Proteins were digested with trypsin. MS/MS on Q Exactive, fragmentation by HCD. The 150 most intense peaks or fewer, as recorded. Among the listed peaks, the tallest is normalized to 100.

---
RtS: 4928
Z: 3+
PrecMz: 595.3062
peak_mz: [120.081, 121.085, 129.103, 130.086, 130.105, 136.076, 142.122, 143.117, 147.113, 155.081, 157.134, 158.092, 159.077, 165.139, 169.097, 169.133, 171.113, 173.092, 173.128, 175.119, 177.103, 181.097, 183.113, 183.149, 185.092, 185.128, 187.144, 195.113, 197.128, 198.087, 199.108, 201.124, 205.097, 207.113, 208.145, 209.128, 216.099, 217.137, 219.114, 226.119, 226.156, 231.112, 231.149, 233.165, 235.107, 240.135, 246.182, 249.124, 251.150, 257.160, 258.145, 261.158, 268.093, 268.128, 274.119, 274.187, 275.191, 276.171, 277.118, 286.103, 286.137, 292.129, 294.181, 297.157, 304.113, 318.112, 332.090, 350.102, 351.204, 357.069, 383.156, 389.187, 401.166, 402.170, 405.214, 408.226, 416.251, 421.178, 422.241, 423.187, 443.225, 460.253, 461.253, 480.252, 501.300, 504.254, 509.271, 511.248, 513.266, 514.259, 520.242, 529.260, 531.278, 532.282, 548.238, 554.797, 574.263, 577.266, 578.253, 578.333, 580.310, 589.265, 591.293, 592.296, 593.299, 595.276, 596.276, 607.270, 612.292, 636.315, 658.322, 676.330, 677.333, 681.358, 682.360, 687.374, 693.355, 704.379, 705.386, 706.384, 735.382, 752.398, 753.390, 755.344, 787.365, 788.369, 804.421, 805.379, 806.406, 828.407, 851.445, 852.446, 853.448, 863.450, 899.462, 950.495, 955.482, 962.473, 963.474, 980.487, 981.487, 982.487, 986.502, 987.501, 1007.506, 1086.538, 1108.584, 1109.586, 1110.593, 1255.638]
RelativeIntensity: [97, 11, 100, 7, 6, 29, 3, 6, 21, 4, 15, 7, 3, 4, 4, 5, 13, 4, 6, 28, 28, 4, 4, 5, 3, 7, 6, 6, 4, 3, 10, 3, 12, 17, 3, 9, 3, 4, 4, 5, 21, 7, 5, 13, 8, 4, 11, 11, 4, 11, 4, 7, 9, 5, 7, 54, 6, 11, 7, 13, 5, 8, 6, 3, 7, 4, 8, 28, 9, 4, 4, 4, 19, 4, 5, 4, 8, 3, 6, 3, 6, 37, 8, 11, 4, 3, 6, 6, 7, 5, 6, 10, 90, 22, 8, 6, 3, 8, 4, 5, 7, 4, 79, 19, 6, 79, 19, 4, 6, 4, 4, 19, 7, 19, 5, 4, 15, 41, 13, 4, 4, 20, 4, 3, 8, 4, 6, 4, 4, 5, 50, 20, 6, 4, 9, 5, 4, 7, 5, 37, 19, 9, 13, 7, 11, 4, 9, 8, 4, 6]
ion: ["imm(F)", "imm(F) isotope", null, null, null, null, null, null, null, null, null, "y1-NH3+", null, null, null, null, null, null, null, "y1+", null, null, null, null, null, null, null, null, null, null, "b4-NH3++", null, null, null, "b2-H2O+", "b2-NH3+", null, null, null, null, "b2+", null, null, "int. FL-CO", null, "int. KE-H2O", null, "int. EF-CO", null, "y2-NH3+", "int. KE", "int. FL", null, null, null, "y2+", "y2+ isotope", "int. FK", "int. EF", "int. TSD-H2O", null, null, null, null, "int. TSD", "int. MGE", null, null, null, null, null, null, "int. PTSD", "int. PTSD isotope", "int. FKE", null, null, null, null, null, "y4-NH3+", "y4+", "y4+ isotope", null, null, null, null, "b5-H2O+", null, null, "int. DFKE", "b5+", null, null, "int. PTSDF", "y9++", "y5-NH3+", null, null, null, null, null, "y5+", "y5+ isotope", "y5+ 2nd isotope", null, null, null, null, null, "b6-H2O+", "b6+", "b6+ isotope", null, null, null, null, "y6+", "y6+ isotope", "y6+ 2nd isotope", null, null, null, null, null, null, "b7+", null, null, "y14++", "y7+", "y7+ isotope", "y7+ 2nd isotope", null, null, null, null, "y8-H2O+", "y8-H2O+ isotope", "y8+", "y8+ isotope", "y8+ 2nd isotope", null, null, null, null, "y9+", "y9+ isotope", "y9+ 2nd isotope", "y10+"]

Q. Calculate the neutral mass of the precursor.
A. 1782.897 Da, where the mass equals 3 times (m/z − 1.00728).

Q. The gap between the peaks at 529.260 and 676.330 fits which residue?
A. Gap 147.070: phenylalanine (F), residue mass 147.068.

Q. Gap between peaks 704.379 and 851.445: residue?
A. Subtraction gives 147.066, which matches the residue mass of phenylalanine (F) (147.068).

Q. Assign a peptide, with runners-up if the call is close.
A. KPTSDFKEFLMGEVR (99%)